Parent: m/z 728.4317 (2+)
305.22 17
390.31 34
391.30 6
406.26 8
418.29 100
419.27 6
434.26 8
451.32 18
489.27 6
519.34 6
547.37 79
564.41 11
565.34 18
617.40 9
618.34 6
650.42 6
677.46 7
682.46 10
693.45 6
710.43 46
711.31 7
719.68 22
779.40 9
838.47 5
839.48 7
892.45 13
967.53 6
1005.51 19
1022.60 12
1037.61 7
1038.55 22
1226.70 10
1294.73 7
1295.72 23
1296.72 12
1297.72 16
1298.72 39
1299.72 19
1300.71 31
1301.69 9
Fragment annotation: 547.37 y2-NH3, 719.68 precursor-H2O++, 1005.51 b6, 451.32 y1, 892.45 b5, 1022.60 y6, 564.41 y2, 779.40 b4, 406.26 a1, 677.46 y3, 650.42 b3
Rank 1: [TMTpro]-ESEELLK[TMTpro]
Chance of being right: 70%
Alternatives: [TMTpro]-ESEEILK[TMTpro] [25%]
Leucine and isoleucine cannot be told apart here.

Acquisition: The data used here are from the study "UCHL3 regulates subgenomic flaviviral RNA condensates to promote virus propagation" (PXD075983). Species: Homo sapiens. The digestion used trypsin. Mass spectrometer: Q Exactive HF. Fragmentation method: CID. Fragment masses are of low resolution, good to about 0.5 m/z.